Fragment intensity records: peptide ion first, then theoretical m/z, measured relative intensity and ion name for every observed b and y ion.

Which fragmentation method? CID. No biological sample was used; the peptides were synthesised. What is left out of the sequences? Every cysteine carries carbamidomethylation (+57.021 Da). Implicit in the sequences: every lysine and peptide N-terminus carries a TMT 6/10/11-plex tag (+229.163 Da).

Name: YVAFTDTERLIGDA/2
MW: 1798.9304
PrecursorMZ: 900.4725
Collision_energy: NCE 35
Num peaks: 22
393.2336 7 b1
492.3019 7 b2
563.3391 9 b3
644.3726 6 y6
656.8404 9 b9²⁺
704.3594 7 y13²⁺
710.4075 10 b4
713.3824 10 b10²⁺
769.9244 19 b11²⁺
773.4152 4 y7
798.4352 20 b12²⁺
811.4551 22 b5
855.9487 100 b13²⁺
874.4629 25 y8
926.4821 22 b6
989.4898 2 y9
1027.5298 2 b7
1090.5375 5 y10
1156.5724 4 b8
1237.6060 7 y11
1308.6431 9 y12
1407.7114 6 y13

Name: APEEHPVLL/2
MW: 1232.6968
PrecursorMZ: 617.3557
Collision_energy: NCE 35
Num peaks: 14
245.1860 3 y2
301.2073 2 b1
397.2057 21 b5²⁺
398.2601 1 b2
441.3072 19 y4
445.7321 13 b6²⁺
495.2663 83 b7²⁺
527.3027 12 b3
551.8083 100 b8²⁺
578.3661 1 y5
656.3453 9 b4
707.4086 4 y6
793.4042 52 b5
933.5040 2 y8